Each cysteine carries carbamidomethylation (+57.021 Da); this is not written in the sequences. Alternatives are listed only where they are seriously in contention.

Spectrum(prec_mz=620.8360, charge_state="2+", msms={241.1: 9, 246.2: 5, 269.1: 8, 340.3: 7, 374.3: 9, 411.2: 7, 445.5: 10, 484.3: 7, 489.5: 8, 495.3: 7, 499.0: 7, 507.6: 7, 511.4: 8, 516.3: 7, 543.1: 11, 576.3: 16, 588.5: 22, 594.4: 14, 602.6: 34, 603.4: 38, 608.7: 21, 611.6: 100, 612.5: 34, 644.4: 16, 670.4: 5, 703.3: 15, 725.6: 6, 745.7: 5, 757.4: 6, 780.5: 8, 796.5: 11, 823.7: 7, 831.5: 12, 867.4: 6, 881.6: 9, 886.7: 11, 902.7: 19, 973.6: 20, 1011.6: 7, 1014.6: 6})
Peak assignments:
246.2,y2
374.3,y3
445.5,y4
484.3,b4
516.3,y5
611.6,parent-H2O^2
644.4,y6
725.6,b6
757.4,y7
796.5,b7
867.4,b8
886.7,y8
1014.6,y9
Possible peptides:
1. [Acetyl]-ALQELQAAQAR	85%
Mods: acetylation on the N-terminus
Chemical formula: C52H89N17O18
Precursor error: +0.2 ppm
Matched intensity: 36%
Backbone bonds with an ion: 8 of 10
From protein: KN motif and ankyrin repeat domain-containing protein 2 (KANK2, Q63ZY3)
Species: Homo sapiens
Observed mass: 1239.657 Da
Order taken from the database: A1-L2, A10-R11

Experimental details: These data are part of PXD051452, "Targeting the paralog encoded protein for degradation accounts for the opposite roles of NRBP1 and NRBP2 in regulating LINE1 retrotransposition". The sample was obtained from Homo sapiens. Sample details: strain: MCF-7; material: cells; extract: immunoprecipitate, in-gel trypsin digest. Digested with trypsin. Expect fragment mass errors of up to 0.5 m/z.